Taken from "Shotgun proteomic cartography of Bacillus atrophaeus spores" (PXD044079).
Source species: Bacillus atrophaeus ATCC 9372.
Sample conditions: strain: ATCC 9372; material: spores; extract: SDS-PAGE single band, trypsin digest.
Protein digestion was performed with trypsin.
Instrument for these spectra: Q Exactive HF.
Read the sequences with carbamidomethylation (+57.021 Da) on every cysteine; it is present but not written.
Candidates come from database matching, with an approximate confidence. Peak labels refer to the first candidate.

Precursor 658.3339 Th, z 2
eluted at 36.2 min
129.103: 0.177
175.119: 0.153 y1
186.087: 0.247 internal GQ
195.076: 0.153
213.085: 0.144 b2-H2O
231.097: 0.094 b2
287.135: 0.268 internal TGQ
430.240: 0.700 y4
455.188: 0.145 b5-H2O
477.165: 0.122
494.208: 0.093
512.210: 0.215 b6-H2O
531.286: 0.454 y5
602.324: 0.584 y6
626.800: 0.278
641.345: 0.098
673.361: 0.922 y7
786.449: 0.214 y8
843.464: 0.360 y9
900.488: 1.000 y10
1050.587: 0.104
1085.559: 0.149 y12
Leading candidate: ETGQGGLAATPTGR - 0.99
Elemental formula: C53H90N18O21 | Theoretical neutral mass: 1314.6528 Da | Error: +0.3 ppm | Intensity explained: 85% | Cleavages seen: 9 of 13 | Observed mass: 1314.653 Da